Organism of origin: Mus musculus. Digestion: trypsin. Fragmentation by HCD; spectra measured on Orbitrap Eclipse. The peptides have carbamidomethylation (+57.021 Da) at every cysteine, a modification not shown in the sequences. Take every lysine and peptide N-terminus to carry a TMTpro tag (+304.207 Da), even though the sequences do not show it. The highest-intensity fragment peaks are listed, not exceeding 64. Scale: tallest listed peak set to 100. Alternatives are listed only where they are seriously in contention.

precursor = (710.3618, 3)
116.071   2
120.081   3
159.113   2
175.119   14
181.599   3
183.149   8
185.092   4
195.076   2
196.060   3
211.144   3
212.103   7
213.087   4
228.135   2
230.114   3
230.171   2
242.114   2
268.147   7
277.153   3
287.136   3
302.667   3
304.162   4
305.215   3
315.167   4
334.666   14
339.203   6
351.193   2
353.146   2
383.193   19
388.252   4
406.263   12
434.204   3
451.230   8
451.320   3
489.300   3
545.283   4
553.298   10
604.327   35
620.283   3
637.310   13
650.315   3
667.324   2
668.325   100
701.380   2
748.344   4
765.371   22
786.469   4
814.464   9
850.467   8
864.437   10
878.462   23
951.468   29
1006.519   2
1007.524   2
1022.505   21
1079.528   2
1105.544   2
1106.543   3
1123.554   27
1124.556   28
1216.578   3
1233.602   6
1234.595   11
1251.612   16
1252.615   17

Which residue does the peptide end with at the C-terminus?
That is arginine (R).

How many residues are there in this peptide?
15 amino acid residues.

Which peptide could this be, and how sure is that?
TM[Oxidation]DPLQTASVQWFER
ID confidence: almost certain, 99%

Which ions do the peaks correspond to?
F immonium: 120.081
y1: 175.119
PL-CO internal: 183.149
DP-CO internal: 185.092
PL internal: 211.144
QT-H2O internal: 212.103
DP internal: 213.087
VQ internal: 228.135
QT internal: 230.114
y2-NH3: 287.136
y2: 304.162
cleaved tag: 305.215
SVQ internal: 315.167
PLQ internal: 339.203
b1: 406.263
y3-NH3: 434.204
y3: 451.230
b2-CH4SO: 489.300
b2: 553.298
b3-CH4SO: 604.327
y4-NH3: 620.283
y4: 637.310
b3-H2O: 650.315
b3: 668.325
b4-CH4SO: 701.380
y5-NH3: 748.344
b4: 765.371
b5-CH4SO: 814.464
a5: 850.467
y6: 864.437
b5: 878.462
y7: 951.468
b6: 1006.519
b6 isotope: 1007.524
y8: 1022.505
y9-H2O: 1105.544
y9-H2O isotope: 1106.543
y9: 1123.554
y9 isotope: 1124.556
y10-H2O: 1233.602
y10-NH3: 1234.595
y10: 1251.612
y10 isotope: 1252.615